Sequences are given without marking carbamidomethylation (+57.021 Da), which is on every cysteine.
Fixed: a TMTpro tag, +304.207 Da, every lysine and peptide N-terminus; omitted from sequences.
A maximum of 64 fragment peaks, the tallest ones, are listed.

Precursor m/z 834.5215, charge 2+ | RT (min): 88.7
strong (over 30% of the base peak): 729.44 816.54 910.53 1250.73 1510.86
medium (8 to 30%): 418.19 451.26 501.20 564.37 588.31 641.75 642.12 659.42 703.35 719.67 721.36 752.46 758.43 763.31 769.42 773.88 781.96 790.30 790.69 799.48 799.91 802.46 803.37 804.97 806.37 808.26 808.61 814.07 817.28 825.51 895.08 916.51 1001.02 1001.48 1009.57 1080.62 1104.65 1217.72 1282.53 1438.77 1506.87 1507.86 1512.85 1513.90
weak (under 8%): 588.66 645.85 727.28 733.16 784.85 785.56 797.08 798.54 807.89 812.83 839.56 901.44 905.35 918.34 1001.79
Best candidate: IGIAVASGMLK 0.99
Elemental formula: C63[13C]14H136N14[15N]4O19S
Monoisotopic mass: 1667.0301 Da
Precursor error: -1.0 ppm
Intensity explained: 33%
Cleavages seen: 8 of 10
Protein: PNPLA domain-containing protein (KY5_6746c, A0A291QJW7)
Position in protein: 10-20
Taxon: Streptomyces formicae
Interpreted peaks: 418.19 -> b1+, 451.26 -> y1+, 564.37 -> y2+, 588.31 -> b3+, 659.42 -> b4+, 752.46 -> y4+, 758.43 -> b5+, 825.51 -> precursor-H2O++, 839.56 -> y5+, 910.53 -> y6+, 916.51 -> b7+, 1009.57 -> y7+, 1080.62 -> y8+, 1104.65 -> b9+, 1217.72 -> b10+, 1250.73 -> y10+

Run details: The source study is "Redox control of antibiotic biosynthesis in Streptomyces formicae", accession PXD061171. Derived from Streptomyces formicae. Recorded for this sample: material: whole-cell biomass; medium: SFM agar; time: 5 days growth. Proteins were digested with trypsin. Instrument: Orbitrap Eclipse (fragmentation by CID). Fragment m/z values are accurate only to about 0.5.